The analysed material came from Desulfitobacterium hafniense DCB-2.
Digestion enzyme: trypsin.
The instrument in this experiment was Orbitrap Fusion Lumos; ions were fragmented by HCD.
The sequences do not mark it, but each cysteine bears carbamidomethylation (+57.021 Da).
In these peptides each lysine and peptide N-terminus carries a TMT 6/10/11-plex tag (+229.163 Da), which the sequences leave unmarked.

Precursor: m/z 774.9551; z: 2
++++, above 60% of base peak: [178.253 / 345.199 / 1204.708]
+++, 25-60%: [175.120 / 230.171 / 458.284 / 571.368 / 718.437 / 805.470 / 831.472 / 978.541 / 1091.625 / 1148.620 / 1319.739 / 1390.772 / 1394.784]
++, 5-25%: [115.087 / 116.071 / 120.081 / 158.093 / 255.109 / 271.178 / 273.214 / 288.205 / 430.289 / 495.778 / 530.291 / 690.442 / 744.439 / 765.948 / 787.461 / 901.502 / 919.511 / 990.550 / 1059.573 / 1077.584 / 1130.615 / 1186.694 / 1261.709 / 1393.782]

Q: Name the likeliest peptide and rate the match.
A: DILFSNASAILR (prob. 0.99)

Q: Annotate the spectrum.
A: 175.120 is y1 | 288.205 is y2 | 744.439 is y7 | 831.472 is y8 | 978.541 is y9 | 1091.625 is y10 | 1204.708 is y11 | 345.199 is b1 | 458.284 is b2 | 571.368 is b3 | 718.437 is b4 | 805.470 is b5 | 919.511 is b6 | 990.550 is b7 | 1077.584 is b8 | 1148.620 is b9 | 1261.709 is b10 | 158.093 is y1-NH3 | 271.178 is y2-NH3 | 1186.694 is y11-H2O | 787.461 is b5-H2O | 901.502 is b6-H2O | 1059.573 is b8-H2O | 1130.615 is b9-H2O | 430.289 is a2 | 690.442 is a4 | 765.948 is prec-H2O++ | 120.081 is F immonium | 230.171 is intact tag

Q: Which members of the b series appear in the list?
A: b1, b2, b3, b4, b5, b6, b7, b8, b9 and b10.

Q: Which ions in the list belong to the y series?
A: y1, y2, y7, y8, y9, y10 and y11.

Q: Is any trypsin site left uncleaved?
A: Missed sites: 0.

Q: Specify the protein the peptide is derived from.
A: Prephenate dehydrogenase (Dhaf_3393, B8FPH9), residues 244 to 255.